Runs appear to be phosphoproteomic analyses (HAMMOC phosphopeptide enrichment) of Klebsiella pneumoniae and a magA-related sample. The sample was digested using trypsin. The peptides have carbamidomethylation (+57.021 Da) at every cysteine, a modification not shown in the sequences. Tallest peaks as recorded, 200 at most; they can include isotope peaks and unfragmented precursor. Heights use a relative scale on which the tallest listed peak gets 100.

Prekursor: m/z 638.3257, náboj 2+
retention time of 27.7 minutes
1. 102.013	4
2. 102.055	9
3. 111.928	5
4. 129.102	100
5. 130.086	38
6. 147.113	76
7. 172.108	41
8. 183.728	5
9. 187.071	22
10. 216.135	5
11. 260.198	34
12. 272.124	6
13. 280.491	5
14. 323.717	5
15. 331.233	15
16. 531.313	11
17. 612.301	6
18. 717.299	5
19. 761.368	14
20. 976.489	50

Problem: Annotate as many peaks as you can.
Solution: 147.113 -> y1, 260.198 -> y2, 331.233 -> y3, 531.313 -> y5, 761.368 -> y7, 976.489 -> y9, 187.071 -> b2, 129.102 -> y1-H2O, 130.086 -> y1-NH3, 612.301 -> b6-H2O, 102.055 -> a1, 216.135 -> internal-SK, 272.124 -> internal-AEA

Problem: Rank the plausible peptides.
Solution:
#1 EGISKDDAEALK (0.99)

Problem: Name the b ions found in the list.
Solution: b2.

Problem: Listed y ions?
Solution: y1, y2, y3, y5, y7 and y9.

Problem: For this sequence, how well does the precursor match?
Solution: Theory gives m/z 638.3250; the error is then +1.1 ppm.

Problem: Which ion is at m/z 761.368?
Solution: The peak at m/z 761.368 comes from y7, that is, the last 7 residues (DDAEALK), charge 1+.